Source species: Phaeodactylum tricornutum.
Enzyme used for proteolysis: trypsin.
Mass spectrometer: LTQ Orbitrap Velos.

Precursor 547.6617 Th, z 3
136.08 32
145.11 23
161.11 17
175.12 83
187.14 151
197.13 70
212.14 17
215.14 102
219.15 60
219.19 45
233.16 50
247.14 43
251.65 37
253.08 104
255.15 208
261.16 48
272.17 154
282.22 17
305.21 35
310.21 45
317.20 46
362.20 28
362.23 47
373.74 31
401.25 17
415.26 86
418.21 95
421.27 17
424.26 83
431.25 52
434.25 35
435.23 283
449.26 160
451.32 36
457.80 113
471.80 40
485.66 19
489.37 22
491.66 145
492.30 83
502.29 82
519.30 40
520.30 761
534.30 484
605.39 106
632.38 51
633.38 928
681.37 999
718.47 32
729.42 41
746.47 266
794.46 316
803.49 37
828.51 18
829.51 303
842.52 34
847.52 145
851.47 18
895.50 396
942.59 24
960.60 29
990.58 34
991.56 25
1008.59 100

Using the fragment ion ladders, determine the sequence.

Precursor neutral mass is 1639.963 Da (m/z 547.6617, charge state 3+).

Series: y; read from: C-terminus; start: water plus a proton (19.018):
y1 175.12: +156.10 = R
y2 272.17: +97.05 = P
y3 435.23: +163.06 = Y
y4 534.30: +99.07 = V
y5 681.37: +147.07 = F
y6 794.46: +113.09 = L/I
y7 895.50: +101.04 = T
y8 1008.59: +113.09 = L/I
Step from the last y ion to MH+: 632.38 = a gap, not read here

b series (read from the N-terminus; start 1.007, a proton):
b1 362.23: +361.22 = G with the terminal +304.21
b2 449.26: +87.03 = S
b3 520.30: +71.04 = A
b4 633.38: +113.08 = L/I
b5 746.47: +113.09 = L/I
b6 847.52: +101.05 = T
b7 960.60: +113.08 = L/I

Peptide match (+304.21)-GSALLTLFVYPR; calc. mass 1639.960 Da. The steps do not tell L from I, so the letters chosen there are not shown by the ladders.

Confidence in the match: confident, 99%
Peak annotations:
mz,ion
175.12,y1
272.17,y2
435.23,y3
534.30,y4
681.37,y5
794.46,y6
895.50,y7
1008.59,y8
362.23,b1
449.26,b2
520.30,b3
633.38,b4
746.47,b5
847.52,b6
960.60,b7
255.15,y2-NH3
418.21,y3-NH3
990.58,y8-H2O
991.56,y8-NH3
431.25,b2-H2O
502.29,b3-H2O
829.51,b6-H2O
942.59,b7-H2O
421.27,a2
605.39,a4
187.14,internal LT-CO
197.13,internal LT-H2O
215.14,internal LT
219.15,internal FV-CO
233.16,internal LF-CO
247.14,internal FV
261.16,internal LF
136.08,Y immonium
305.21,intact tag